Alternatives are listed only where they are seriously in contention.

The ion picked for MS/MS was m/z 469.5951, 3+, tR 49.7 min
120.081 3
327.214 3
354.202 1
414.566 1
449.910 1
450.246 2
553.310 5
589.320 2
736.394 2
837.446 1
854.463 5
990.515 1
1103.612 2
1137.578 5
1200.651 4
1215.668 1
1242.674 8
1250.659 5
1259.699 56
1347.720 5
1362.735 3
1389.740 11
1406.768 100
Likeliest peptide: RLGPETFRQRF
Match confidence: 0.90
Elemental formula: C63H99N21O16 | Error: +4.0 ppm | Explained intensity: 58% | Bonds covered: 5 of 10 | Source protein: SCAN domain-containing protein 1 (SCAND1, P57086)
Peak labels: y3 = 450.246, y6 = 854.463, y9 = 1137.578, y10 = 1250.659, b3 = 327.214, b5 = 553.310, y4-NH3 = 589.320, y5-NH3 = 736.394, y6-NH3 = 837.446, prec = 1406.768, imm(F) = 120.081

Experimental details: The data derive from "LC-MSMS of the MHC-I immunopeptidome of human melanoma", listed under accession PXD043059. Organism of origin: Homo sapiens. Conditions of this sample: extract: MHC class I immunoprecipitated peptides. Undigested sample; no protease applied. Spectrometer: orbitrap.